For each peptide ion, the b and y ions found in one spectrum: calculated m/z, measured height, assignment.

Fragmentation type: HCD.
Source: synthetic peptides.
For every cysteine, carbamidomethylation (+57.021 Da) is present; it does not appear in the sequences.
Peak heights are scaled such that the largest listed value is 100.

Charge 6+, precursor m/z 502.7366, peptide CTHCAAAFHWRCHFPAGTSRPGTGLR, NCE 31
175.1190 (9.5) "y1"
200.0759 (1.1) "b3²⁺"
262.0856 (1.7) "b2"
280.0912 (2.8) "b4²⁺"
300.6768 (0.9) "y6²⁺"
315.5139 (0.7) "y9³⁺"
315.6098 (2.0) "b5²⁺"
345.2245 (0.8) "y3"
351.1283 (1.0) "b6²⁺"
390.5510 (40.8) "y12³⁺"
399.1445 (4.4) "b3"
422.2434 (6.2) "y8²⁺"
439.5739 (1.8) "y13³⁺"
472.7672 (6.1) "y9²⁺"
501.2780 (53.2) "y10²⁺"
528.7106 (1.2) "b9²⁺"
536.7965 (56.5) "y11²⁺"
559.1752 (2.3) "b4"
565.8995 (15.3) "b13³⁺"
585.3229 (100.0) "y12²⁺"
590.6374 (1.8) "y16³⁺"
614.9222 (3.5) "b14³⁺"
630.2123 (1.7) "b5"
652.6638 (5.4) "y17³⁺"
658.8571 (2.2) "y13²⁺"
698.3502 (4.2) "y18³⁺"
701.2494 (1.4) "b6"
772.2865 (2.4) "b7"
779.8161 (1.8) "b12²⁺"
848.3455 (4.3) "b13²⁺"
919.3549 (1.3) "b8"

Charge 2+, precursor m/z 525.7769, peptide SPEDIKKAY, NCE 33
182.0812 (53.3) "y1"
185.0921 (27.8) "b2"
253.1183 (13.4) "y2"
314.1347 (13.9) "b3"
381.2133 (18.4) "y3"
399.7214 (5.0) "b7²⁺"
429.1616 (26.2) "b4"
433.7346 (6.7) "y7²⁺"
435.2400 (15.6) "b8²⁺"
482.2609 (100.0) "y8²⁺"
509.3082 (17.6) "y4"
542.2457 (14.8) "b5"
622.3923 (12.9) "y5"
737.4192 (23.5) "y6"
798.4356 (6.1) "b7"
866.4618 (27.0) "y7"
869.4727 (7.7) "b8"

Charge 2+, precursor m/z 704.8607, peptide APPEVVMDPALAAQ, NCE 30
147.0764 (100.0) "y1"
169.0972 (8.9) "b2"
218.1135 (47.8) "y2"
289.1506 (11.0) "y3"
395.1925 (3.9) "b4"
402.2347 (3.6) "y4"
494.2609 (10.4) "b5"
570.3246 (8.1) "y6"
593.3293 (12.1) "b6"
724.3698 (7.1) "b7"
839.3968 (23.2) "b8"
915.4604 (3.2) "y9"
1007.4866 (49.7) "b10"
1120.5707 (12.0) "b11"
1191.6078 (9.0) "b12"
1262.6449 (5.8) "b13"

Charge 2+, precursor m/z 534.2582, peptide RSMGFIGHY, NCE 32
182.0812 (6.2) "y1"
244.1404 (0.6) "b2"
319.1401 (22.2) "y2"
346.6811 (0.8) "b6²⁺"
375.1809 (1.8) "b3"
375.1918 (1.8) "b7²⁺"
376.1616 (11.9) "y3"
432.2024 (2.7) "b4"
443.7213 (20.4) "b8²⁺"
489.2456 (2.5) "y4"
579.2708 (15.9) "b5"
636.3140 (0.7) "y5"
692.3549 (18.4) "b6"
749.3763 (100.0) "b7"
824.3760 (0.5) "y7"
886.4352 (4.2) "b8"
911.4080 (1.2) "y8"

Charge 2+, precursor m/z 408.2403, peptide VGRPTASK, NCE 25
147.1128 (53.1) "y1"
157.0972 (2.5) "b2"
234.1448 (32.4) "y2"
291.6715 (1.6) "b6²⁺"
305.1819 (6.7) "y3"
313.1983 (19.8) "b3"
335.1876 (6.9) "b7²⁺"
358.7061 (11.8) "y7²⁺"
503.2824 (16.9) "y5"
511.2987 (8.8) "b5"
582.3358 (58.6) "b6"
669.3679 (100.0) "b7"
716.4050 (17.6) "y7"

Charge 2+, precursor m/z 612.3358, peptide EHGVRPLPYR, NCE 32
175.1190 (47.7) "y1"
267.1088 (14.6) "b2"
324.1302 (3.9) "b3"
423.1987 (4.4) "b4"
435.2350 (7.7) "y3"
479.2851 (5.4) "y8²⁺"
547.8145 (100.0) "y9²⁺"
548.3191 (45.8) "y4"
579.2997 (3.6) "b5"
645.3719 (22.9) "y5"
789.4366 (3.9) "b7"
1049.5527 (12.6) "b9"